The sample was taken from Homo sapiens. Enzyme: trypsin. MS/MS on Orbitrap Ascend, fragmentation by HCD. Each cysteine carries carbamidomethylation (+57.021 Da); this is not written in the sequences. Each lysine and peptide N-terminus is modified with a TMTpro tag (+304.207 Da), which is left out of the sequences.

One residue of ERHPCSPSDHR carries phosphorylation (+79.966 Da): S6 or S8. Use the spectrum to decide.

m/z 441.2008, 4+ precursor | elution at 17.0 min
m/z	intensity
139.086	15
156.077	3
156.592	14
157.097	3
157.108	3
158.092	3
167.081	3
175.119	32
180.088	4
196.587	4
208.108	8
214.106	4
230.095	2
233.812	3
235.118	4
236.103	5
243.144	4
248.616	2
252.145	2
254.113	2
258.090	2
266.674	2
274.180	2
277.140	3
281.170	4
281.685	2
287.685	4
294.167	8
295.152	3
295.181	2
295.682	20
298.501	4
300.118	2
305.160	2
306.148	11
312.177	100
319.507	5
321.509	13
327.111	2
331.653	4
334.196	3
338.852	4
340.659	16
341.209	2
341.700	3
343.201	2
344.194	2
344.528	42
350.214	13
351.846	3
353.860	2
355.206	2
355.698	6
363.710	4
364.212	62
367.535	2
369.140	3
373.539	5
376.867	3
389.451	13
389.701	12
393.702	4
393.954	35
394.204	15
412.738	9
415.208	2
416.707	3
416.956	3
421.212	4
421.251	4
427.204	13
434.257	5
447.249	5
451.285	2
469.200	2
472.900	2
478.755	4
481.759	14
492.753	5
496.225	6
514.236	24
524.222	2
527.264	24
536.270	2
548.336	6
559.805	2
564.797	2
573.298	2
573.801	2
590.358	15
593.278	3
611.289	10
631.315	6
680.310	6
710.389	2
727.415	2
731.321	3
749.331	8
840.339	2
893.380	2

Answer: S6 (ERHPCS[Phospho]PSDHR). Placement on S6 fits y5 2+ at 306.148, y4 at 514.236 and y5 at 611.289; placement on S8 does not.

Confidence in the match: 0.99
Labelled peaks:
| m/z | ion |
|---|---|
| 156.592 | y2 2+ |
| 157.108 | y1-H2O |
| 158.092 | y1-NH3 |
| 175.119 | y1 |
| 214.106 | y3 2+ |
| 230.095 | internal PC-CO |
| 235.118 | internal HP |
| 243.144 | b3 3+ |
| 248.616 | y4-H2O 2+ |
| 258.090 | internal PC |
| 294.167 | y2-H2O |
| 295.152 | y2-NH3 |
| 295.682 | b2 2+ |
| 300.118 | internal PSD |
| 306.148 | y5 2+ |
| 312.177 | y2 |
| 340.659 | y6-H3PO4 2+ |
| 355.206 | b3-H2O 2+ |
| 355.698 | b3-NH3 2+ |
| 364.212 | b3 2+ |
| 412.738 | b4 2+ |
| 416.707 | precursor-H3PO4 4+ |
| 416.956 | precursor-H3PO4 4+ 13C |
| 427.204 | y3 |
| 434.257 | b1 |
| 469.200 | y8-H3PO4 2+ |
| 492.753 | b5 2+ |
| 496.225 | y4-H2O |
| 514.236 | y4 |
| 527.264 | b6-H3PO4 2+ |
| 590.358 | b2 |
| 593.278 | y5-H2O |
| 611.289 | y5 |
| 680.310 | y6-H3PO4 |
| 710.389 | b3-NH3 |
| 727.415 | b3 |
| 840.339 | y7-H3PO4 |